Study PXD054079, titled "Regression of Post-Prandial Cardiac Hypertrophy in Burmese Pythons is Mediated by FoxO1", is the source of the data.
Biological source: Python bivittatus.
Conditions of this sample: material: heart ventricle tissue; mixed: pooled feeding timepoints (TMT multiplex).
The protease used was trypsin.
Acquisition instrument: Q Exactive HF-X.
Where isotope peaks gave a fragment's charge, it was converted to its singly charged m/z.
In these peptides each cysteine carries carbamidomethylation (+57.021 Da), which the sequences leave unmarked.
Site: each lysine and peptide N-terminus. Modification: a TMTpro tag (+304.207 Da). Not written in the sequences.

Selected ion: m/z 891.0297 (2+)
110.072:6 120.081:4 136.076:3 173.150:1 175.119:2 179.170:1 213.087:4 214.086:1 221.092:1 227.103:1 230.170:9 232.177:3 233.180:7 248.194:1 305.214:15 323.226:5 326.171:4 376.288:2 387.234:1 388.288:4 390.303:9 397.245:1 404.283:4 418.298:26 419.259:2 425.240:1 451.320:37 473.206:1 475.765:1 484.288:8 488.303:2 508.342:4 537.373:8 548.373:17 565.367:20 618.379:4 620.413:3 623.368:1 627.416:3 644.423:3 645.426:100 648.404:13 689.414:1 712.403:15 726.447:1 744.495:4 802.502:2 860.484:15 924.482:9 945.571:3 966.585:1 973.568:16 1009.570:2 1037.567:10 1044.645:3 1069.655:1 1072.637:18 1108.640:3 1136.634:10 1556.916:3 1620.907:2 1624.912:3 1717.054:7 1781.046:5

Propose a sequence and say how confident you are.
LFM[Oxidation]PN[Deamidated]LVPPK
Reliability: 95%

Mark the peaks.
120.081 imm F, 213.087 internal-PN[Deamidated], 305.214 tag ion, 326.171 internal-PN[Deamidated]L, 390.303 a1, 418.298 b1, 425.240 internal-PN[Deamidated]LV, 451.320 y1, 473.206 internal-M[Oxidation]PN[Deamidated]L, 537.373 a2, 548.373 y2, 565.367 b2, 627.416 y3-H2O, 645.426 y3, 648.404 b3-CH4SO, 712.403 b3, 744.495 y4, 860.484 b5-CH4SO, 924.482 b5, 973.568 b6-CH4SO, 1009.570 a6, 1037.567 b6, 1069.655 y7, 1072.637 b7-CH4SO, 1108.640 a7, 1136.634 b7, 1781.046 parent

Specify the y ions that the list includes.
y1, y2, y3, y4 and y7.

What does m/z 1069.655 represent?
Ion y7 is the peak at m/z 1069.655: the last 7 residues (PNLVPPK), charge 1+.

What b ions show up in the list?
b1, b2, b3, b5, b6 and b7.

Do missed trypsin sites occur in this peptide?
No site was missed.